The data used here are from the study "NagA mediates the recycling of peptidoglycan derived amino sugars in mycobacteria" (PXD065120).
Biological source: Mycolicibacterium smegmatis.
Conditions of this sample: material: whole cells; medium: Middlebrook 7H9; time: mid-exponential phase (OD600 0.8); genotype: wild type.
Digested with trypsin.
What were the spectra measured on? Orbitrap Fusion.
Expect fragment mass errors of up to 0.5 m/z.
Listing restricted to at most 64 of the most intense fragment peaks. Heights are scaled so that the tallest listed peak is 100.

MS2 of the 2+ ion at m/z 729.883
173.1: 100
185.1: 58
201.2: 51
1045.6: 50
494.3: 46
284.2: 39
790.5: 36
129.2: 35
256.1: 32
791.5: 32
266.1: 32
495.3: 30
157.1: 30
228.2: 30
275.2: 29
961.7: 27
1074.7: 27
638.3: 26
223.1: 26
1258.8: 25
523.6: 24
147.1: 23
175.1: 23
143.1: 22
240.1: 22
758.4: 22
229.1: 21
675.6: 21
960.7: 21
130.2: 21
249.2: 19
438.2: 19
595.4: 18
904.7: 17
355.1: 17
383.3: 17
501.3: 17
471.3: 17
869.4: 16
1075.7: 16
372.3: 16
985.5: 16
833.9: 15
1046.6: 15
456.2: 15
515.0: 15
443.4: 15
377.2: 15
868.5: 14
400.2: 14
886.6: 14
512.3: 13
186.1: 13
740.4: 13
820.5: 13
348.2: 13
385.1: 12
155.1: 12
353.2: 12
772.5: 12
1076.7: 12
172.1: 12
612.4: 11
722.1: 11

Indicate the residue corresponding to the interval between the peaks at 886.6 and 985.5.
The separation is 98.9, consistent with valine (V) at residue mass 99.1.

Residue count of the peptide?
13 residues long.

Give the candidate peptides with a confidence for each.
SIDGTVQYTPLHK
Reliability: confident

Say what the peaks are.
147.1 y1, 284.2 y2, 494.3 y4, 595.4 y5, 758.4 y6, 886.6 y7, 985.5 y8, 1258.8 y11, 201.2 b2, 129.2 y1-H2O, 266.1 y2-H2O, 740.4 y6-H2O, 868.5 y7-H2O, 355.1 b4-H2O, 456.2 b5-H2O, 173.1 a2